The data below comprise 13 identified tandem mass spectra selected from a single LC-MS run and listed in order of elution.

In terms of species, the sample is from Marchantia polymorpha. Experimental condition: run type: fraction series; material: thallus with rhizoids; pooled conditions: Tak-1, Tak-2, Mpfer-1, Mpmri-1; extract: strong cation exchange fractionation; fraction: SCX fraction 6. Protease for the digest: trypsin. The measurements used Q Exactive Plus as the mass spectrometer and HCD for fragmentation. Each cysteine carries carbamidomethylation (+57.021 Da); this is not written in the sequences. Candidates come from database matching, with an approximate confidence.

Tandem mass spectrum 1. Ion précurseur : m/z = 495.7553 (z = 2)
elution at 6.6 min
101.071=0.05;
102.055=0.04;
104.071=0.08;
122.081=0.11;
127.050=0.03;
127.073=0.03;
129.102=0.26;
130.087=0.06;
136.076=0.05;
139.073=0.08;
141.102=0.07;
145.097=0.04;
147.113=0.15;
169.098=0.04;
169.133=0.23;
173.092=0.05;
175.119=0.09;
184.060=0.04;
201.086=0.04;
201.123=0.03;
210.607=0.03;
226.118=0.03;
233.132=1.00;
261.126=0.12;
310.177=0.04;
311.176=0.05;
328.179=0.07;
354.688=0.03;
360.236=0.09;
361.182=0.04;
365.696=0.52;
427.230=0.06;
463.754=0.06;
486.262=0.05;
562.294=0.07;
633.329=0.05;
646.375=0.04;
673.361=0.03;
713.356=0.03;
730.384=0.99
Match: M(+15.99)IPASDKGR
Assignment confidence: confident
Peak assignments: 233.132 [a2]; 730.384 [y7]; 365.696 [y7^2]; 261.126 [b2]; 360.236 [y3]; 175.119 [y1]; 141.102 [internal PA-CO]; 562.294 [y5]; 463.754 [prec-CH4SO^2]; 633.329 [y6]; 169.098 [internal PA]; 713.356 [y7-NH3]

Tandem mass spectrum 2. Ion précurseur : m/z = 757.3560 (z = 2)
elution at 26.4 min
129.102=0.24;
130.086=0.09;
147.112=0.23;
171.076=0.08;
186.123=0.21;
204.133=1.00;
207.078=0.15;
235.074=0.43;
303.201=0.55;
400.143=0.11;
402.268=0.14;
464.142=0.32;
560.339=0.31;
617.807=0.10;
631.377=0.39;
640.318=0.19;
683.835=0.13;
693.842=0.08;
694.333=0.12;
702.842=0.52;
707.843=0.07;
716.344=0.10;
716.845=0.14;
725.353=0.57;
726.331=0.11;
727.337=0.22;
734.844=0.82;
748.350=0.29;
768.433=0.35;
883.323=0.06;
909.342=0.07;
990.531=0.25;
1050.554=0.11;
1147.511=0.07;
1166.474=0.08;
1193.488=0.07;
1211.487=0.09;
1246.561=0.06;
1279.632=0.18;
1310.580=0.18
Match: SM(+15.99)ECISLVGM(+15.99)AVGK
Assignment confidence: fairly confident
Peak assignments: 204.133 [y2]; 725.353 [prec-CH4SO^2]; 303.201 [y3]; 235.074 [b2]; 748.350 [prec-H2O^2]; 129.102 [y1-H2O]; 147.112 [y1]; 186.123 [y2-H2O]; 640.318 [y12^2]; 1279.632 [y12]; 1310.580 [b12]; 207.078 [a2]; 130.086 [y1-NH3]; 171.076 [b2-CH4SO]; 1147.511 [b11-CH4SO]; 1193.488 [b11-H2O]

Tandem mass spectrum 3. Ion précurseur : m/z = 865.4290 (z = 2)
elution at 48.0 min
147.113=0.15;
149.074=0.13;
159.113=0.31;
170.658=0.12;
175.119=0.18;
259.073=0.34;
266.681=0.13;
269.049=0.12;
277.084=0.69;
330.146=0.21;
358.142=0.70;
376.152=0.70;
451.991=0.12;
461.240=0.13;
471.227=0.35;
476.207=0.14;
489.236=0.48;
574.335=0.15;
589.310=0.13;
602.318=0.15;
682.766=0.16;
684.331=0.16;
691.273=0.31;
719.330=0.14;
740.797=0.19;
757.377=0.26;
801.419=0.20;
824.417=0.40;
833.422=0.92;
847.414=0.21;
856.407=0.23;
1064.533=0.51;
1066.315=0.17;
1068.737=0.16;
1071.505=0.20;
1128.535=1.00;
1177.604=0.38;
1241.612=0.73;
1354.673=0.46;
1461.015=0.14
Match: EM(+15.99)VILGTQYAGEM(+15.99)KK
Assignment confidence: fairly confident
Peak assignments: 1128.535 [y10]; 833.422 [prec-CH4SO^2]; 1241.612 [y11]; 358.142 [b3-H2O]; 376.152 [b3]; 277.084 [b2]; 1064.533 [y10-CH4SO]; 489.236 [b4]; 471.227 [b4-H2O]; 259.073 [b2-H2O]; 1071.505 [y9]; 147.113 [y1]; 602.318 [b5]; 461.240 [a4]

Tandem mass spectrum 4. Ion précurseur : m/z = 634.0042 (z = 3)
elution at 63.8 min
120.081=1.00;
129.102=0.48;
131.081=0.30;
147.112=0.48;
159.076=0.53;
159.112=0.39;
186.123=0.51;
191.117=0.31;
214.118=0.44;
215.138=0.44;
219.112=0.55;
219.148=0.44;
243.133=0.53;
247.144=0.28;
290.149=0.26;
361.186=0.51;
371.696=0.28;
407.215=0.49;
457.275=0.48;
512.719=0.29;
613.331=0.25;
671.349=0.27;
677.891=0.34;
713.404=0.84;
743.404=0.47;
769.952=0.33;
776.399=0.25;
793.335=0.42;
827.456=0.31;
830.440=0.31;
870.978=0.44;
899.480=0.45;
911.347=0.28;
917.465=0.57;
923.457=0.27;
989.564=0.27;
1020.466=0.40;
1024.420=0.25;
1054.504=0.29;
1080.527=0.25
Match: FAAAAPAAAAAVSSGSAAPAAAK
Assignment confidence: fairly confident
Peak assignments: 120.081 [immonium F]; 917.465 [y11]; 219.112 [b2]; 361.186 [b4]; 457.275 [y5]; 129.102 [y1-H2O]; 147.112 [y1]; 743.404 [y9]; 214.118 [internal AAA]; 830.440 [y10]; 191.117 [a2]; 671.349 [b8]; 290.149 [b3]

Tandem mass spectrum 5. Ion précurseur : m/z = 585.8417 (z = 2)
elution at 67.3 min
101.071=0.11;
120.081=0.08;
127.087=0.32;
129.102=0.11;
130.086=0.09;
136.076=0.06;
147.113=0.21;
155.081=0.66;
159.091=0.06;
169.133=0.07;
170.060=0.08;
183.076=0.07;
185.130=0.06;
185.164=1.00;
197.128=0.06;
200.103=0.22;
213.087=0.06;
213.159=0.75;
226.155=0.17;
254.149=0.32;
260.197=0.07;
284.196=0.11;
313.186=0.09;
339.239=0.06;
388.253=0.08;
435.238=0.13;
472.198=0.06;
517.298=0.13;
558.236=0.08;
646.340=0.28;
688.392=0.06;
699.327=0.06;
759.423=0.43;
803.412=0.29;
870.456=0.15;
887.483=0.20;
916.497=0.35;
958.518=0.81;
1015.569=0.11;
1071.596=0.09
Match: VLAQIEEQLK
Assignment confidence: confident
Peak assignments: 185.164 [a2]; 958.518 [y8]; 213.159 [b2]; 759.423 [y6]; 646.340 [y5]; 200.103 [internal AQ]; 147.113 [y1]; 887.483 [y7]; 870.456 [y7-NH3]; 435.238 [y7-H2O^2]; 517.298 [y4]; 101.071 [immonium Q]; 129.102 [y1-H2O]; 284.196 [b3]; 1071.596 [y9]; 313.186 [internal LAQ]; 130.086 [y1-NH3]; 388.253 [y3]; 260.197 [y2]; 185.130 [internal LA]

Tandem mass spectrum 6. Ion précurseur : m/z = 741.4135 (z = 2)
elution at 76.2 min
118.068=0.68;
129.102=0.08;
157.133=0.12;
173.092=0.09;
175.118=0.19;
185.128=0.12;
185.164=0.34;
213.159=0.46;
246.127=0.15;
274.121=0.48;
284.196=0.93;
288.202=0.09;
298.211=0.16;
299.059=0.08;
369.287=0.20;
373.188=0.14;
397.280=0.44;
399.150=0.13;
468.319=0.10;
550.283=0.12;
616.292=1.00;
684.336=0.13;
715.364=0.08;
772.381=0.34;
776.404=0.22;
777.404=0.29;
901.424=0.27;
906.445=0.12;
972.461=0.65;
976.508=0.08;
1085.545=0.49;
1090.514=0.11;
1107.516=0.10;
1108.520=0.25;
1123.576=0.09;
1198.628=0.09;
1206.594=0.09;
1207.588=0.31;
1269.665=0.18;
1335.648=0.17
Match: VIAIIAEGVPEGDAK
Assignment confidence: confident
Peak assignments: 616.292 [y6]; 284.196 [b3]; 972.461 [y10]; 1085.545 [y11]; 213.159 [b2]; 397.280 [b4]; 185.164 [a2]; 772.381 [y8]; 901.424 [y9]; 369.287 [a4]; 1269.665 [y13]; 298.211 [internal IAI]; 399.150 [internal PEGD]; 185.128 [internal IA]; 157.133 [internal IA-CO]; 1198.628 [y12]; 715.364 [y7]; 129.102 [y1-H2O]

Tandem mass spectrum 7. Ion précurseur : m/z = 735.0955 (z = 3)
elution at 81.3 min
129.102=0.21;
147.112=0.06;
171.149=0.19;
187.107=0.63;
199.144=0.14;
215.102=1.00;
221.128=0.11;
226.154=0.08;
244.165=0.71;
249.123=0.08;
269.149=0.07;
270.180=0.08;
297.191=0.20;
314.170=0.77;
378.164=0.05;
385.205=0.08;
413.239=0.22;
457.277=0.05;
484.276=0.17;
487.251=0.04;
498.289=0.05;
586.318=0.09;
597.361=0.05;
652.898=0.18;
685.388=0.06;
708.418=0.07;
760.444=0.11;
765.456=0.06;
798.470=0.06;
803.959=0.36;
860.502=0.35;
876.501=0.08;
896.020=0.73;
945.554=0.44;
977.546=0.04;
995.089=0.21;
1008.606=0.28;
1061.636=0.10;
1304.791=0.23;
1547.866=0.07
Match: DVVVALSSQPAKPILVENVPK
Assignment confidence: confident
Peak assignments: 215.102 [b2]; 314.170 [b3]; 896.020 [y17^2]; 244.165 [y2]; 187.107 [a2]; 945.554 [y18^2]; 803.959 [y15^2]; 860.502 [y16^2]; 1008.606 [y9]; 1304.791 [y12]; 413.239 [b4]; 129.102 [y1-H2O]; 995.089 [y19^2]; 297.191 [internal PAK]; 171.149 [internal VV-CO]; 652.898 [y12^2]; 484.276 [b5]; 199.144 [internal VV]; 760.444 [y14^2]; 586.318 [y5]; 270.180 [internal VVA]; 226.154 [y2-H2O]; 708.418 [y13-NH3^2]; 147.112 [y1]; 685.388 [y6]; 798.470 [y7]; 597.361 [b6]; 457.277 [y4]

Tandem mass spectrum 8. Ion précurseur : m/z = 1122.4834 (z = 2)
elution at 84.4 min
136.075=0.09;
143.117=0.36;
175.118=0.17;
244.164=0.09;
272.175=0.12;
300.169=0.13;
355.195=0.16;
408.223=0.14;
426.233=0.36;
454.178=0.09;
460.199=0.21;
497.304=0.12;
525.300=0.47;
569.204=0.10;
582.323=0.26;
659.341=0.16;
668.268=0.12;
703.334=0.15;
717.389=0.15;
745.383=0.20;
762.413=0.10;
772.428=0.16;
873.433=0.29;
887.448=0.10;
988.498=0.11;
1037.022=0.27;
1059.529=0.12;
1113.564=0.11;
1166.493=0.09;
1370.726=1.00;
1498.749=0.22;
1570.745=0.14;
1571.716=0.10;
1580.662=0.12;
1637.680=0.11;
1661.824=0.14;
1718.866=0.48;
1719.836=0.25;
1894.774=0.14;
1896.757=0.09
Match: IWCFGPDTTGPNMVVDM(+15.99)CK
Assignment confidence: fairly confident
Peak assignments: 460.199 [b3]; 300.169 [b2]; 668.268 [y5]; 1580.662 [y14]; 272.175 [a2]; 1637.680 [y15]; 569.204 [y4]; 454.178 [y3]; 1166.493 [y10]

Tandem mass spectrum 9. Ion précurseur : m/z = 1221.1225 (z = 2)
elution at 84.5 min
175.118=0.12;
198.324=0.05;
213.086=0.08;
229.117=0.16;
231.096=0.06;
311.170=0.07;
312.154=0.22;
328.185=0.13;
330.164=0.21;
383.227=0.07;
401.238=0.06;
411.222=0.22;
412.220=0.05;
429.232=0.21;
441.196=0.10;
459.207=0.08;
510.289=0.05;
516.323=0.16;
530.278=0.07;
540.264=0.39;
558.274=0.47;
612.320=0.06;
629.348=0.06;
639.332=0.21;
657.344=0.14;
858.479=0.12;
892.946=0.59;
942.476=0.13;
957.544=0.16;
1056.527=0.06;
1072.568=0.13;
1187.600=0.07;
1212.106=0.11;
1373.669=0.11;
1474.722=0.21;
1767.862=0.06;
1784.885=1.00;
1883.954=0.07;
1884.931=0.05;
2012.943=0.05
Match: ETVVEVPNVTWDDVGGLDNVKR
Assignment confidence: confident
Peak assignments: 1784.885 [y16]; 892.946 [y16^2]; 558.274 [b5]; 540.264 [b5-H2O]; 312.154 [b3-H2O]; 411.222 [b4-H2O]; 429.232 [b4]; 639.332 [b6-H2O]; 330.164 [b3]; 1474.722 [y13]; 516.323 [y4]; 957.544 [y9]; 229.117 [internal VE]; 657.344 [b6]; 1072.568 [y10]; 328.185 [internal VVE]; 942.476 [y17^2]; 858.479 [y8]; 175.118 [y1]; 1373.669 [y12]; 1212.106 [prec-H2O^2]; 213.086 [b2-H2O]; 1187.600 [y11]; 530.278 [a5]; 1883.954 [y17]; 311.170 [internal VPN]; 629.348 [a6]; 1056.527 [y19^2]; 1767.862 [y16-NH3]; 401.238 [a4]; 231.096 [b2]; 412.220 [internal PNVT]

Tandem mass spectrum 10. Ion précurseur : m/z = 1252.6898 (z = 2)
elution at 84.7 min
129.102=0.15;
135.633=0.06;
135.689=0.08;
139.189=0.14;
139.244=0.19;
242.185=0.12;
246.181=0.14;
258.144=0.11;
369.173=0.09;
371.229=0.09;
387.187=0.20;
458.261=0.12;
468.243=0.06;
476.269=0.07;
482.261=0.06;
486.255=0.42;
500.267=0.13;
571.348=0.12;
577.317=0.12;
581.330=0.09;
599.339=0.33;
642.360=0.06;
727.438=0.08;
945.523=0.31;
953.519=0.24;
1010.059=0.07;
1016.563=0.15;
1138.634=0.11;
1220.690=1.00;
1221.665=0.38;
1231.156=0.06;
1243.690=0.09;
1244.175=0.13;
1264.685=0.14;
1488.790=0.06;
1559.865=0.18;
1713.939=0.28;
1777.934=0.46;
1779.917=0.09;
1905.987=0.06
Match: VETGVIKPGM(+15.99)LVTFAPTGLTTEVK
Assignment confidence: fairly confident
Peak assignments: 1220.690 [prec-CH4SO^2]; 1777.934 [y17]; 486.255 [b5]; 599.339 [b6]; 945.523 [y9]; 1713.939 [y17-CH4SO]; 953.519 [y18^2]; 387.187 [b4]; 1559.865 [b15]; 129.102 [y1-H2O]; 1016.563 [y10]; 1264.685 [y12]; 246.181 [y2]; 1244.175 [prec-NH3^2]; 242.185 [internal IK]; 577.317 [y5]; 458.261 [y4-H2O]; 1138.634 [y22^2]; 258.144 [internal TGV]; 369.173 [b4-H2O]; 581.330 [b6-H2O]; 1243.690 [prec-H2O^2]; 371.229 [internal TGVI]; 727.438 [b7]; 476.269 [y4]; 1010.059 [y19^2]; 468.243 [b5-H2O]

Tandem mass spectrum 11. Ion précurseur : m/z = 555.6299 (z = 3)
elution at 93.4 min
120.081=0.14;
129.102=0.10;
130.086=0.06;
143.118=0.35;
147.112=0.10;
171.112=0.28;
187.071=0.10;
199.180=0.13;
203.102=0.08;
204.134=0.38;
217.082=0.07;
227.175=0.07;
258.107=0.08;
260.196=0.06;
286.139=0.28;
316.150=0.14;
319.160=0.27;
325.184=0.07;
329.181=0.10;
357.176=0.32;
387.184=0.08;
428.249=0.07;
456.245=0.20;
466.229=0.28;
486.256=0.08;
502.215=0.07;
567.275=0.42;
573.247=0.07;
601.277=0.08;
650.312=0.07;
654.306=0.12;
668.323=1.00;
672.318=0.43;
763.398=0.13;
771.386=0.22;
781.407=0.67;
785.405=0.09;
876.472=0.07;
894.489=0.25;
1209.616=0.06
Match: VADAVTDVLLTTFDGK
Assignment confidence: confident
Peak assignments: 668.323 [y6]; 781.407 [y7]; 672.318 [b7]; 567.275 [y5]; 204.134 [y2]; 143.118 [a2]; 357.176 [b4]; 171.112 [b2]; 286.139 [b3]; 466.229 [y4]; 319.160 [y3]; 894.489 [y8]; 771.386 [b8]; 456.245 [b5]; 316.150 [internal VTD]; 120.081 [immonium F]; 199.180 [internal LL-CO]; 763.398 [y7-H2O]; 654.306 [b7-H2O]; 187.071 [internal AD]; 129.102 [y1-H2O]; 329.181 [a4]; 147.112 [y1]; 387.184 [internal DAVT]; 258.107 [internal ADA]; 203.102 [internal TT]; 217.082 [internal TD]; 428.249 [a5]; 227.175 [internal LL]; 650.312 [y6-H2O]; 876.472 [y8-H2O]; 130.086 [y1-NH3]

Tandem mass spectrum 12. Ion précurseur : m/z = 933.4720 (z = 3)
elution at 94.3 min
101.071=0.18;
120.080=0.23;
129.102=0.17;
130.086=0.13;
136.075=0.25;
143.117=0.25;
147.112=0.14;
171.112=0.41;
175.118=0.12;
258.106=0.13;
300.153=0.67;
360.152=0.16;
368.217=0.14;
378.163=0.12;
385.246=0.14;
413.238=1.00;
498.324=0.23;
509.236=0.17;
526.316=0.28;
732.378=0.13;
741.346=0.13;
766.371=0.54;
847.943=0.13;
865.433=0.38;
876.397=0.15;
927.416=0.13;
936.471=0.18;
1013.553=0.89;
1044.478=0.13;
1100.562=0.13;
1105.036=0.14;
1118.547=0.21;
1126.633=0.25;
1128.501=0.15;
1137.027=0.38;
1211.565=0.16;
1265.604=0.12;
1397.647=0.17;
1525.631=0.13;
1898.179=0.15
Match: GLELIPSENFTSLSVM(+15.99)QAVGSIM(+15.99)TNK
Assignment confidence: fairly confident
Peak assignments: 413.238 [b4]; 300.153 [b3]; 766.371 [y7]; 171.112 [b2]; 865.433 [y8]; 1137.027 [y21^2]; 526.316 [b5]; 143.117 [a2]; 120.080 [immonium F]; 498.324 [a5]; 936.471 [y9]; 101.071 [immonium Q]; 1397.647 [y13]; 509.236 [y4]; 129.102 [y1-H2O]; 1211.565 [y11]; 147.112 [y1]; 1105.036 [y21-CH4SO^2]; 1100.562 [b10]; 130.086 [y1-NH3]

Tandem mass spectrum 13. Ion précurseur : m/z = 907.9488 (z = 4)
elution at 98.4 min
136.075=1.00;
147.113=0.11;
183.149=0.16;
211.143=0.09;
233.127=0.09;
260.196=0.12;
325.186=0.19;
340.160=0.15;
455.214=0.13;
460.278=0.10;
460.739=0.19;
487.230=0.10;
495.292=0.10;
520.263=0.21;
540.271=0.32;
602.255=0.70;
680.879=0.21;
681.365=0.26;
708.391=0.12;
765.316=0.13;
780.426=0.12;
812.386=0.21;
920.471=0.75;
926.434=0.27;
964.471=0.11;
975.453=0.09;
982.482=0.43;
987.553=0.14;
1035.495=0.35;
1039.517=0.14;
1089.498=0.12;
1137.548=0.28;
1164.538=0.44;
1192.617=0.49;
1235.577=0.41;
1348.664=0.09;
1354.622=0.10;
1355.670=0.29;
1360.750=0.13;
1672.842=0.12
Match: VAGGPLGEVSDPIYPGGQFDPLNLAEDPDTFAELK
Assignment confidence: fairly confident
Peak assignments: 136.075 [immonium Y]; 920.471 [y8]; 602.255 [internal PGGQFD]; 1192.617 [b13]; 1164.538 [y10]; 982.482 [b11]; 1235.577 [y11]; 1035.495 [y9]; 1355.670 [b14]; 1137.548 [y21^2]; 325.186 [internal PLN]; 460.739 [y8^2]; 183.149 [internal PL-CO]; 340.160 [internal PGGQ]; 780.426 [b9]; 708.391 [y6]; 1672.842 [y15]; 260.196 [y2]; 147.113 [y1]; 964.471 [b11-H2O]; 495.292 [b6]; 487.230 [internal PGGQF]; 460.278 [y4]; 1348.664 [y12]; 211.143 [internal PL]